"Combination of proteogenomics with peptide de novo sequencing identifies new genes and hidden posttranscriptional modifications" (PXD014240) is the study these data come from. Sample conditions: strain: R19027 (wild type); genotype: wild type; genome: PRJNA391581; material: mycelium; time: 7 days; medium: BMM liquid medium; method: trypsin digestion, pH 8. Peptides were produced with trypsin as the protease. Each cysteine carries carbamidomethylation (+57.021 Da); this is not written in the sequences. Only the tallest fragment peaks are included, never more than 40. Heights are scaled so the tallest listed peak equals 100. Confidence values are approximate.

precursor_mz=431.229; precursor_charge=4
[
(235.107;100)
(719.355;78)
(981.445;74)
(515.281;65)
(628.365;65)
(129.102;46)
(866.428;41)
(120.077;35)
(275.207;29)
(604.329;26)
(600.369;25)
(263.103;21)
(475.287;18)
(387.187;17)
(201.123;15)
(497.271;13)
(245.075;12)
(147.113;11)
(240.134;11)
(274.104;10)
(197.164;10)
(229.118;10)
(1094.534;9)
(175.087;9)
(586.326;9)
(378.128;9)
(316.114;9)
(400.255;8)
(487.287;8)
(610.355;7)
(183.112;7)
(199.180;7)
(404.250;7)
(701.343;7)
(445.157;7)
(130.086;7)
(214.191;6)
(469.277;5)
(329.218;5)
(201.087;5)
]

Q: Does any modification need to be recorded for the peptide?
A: No, there is none to report.

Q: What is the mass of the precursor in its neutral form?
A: Using (m/z − 1.00728) × 4, the mass is 1720.887 Da.

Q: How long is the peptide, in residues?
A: 15 residues long.

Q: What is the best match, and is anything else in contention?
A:
1) KISADLIDFDEAEKK | secure, 99%

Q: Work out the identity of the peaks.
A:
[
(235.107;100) [internal DF-28]
(719.355;78) [y6]
(981.445;74) [y8]
(515.281;65) [b5]
(628.365;65) [b6]
(129.102;46) [y1-18]
(866.428;41) [y7]
(120.077;35) [?]
(275.207;29) [y2]
(604.329;26) [y5]
(600.369;25) [a6]
(263.103;21) [internal DF]
(475.287;18) [y4]
(387.187;17) [internal ISAD]
(201.123;15) [internal IS]
(497.271;13) [b5-18]
(245.075;12) [internal DE]
(147.113;11) [y1]
(240.134;11) [?]
(274.104;10) [internal SAD]
(197.164;10) [?]
(229.118;10) [internal DL]
(1094.534;9) [y9]
(175.087;9) [?]
(586.326;9) [?]
(378.128;9) [internal DFD]
(316.114;9) [internal DEA]
(400.255;8) [b4]
(487.287;8) [a5]
(610.355;7) [b6-18]
(183.112;7) [internal IS-18]
(199.180;7) [?]
(404.250;7) [y3]
(701.343;7) [y6-18]
(445.157;7) [internal DEAE]
(130.086;7) [y1-17]
(214.191;6) [a2]
(469.277;5) [?]
(329.218;5) [b3]
(201.087;5) [internal EA]
]